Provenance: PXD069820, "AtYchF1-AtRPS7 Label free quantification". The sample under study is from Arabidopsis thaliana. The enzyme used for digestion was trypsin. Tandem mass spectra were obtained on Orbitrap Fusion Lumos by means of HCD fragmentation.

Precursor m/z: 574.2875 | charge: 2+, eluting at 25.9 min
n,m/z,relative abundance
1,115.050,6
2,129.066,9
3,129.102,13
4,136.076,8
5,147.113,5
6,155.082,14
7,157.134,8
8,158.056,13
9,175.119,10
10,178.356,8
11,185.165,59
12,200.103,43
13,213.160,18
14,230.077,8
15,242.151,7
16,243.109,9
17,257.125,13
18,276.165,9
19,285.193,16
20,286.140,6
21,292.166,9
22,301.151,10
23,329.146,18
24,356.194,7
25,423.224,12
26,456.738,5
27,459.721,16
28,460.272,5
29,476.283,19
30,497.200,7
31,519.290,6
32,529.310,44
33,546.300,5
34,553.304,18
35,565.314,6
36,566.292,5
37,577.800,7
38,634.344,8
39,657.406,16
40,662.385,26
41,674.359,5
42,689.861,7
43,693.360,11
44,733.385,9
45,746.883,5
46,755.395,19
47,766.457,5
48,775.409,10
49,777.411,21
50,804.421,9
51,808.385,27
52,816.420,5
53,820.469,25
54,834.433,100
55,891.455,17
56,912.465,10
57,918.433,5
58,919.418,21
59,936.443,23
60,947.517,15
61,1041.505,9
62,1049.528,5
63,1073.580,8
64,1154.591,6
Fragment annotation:
158.06	b1
175.12	y1
257.13	b2
276.17	y2
519.29	y5
733.39	y7
804.42	y8
891.46	y9
Ranking: {"[+43.0058]-NVSADVAATTR": "35%"}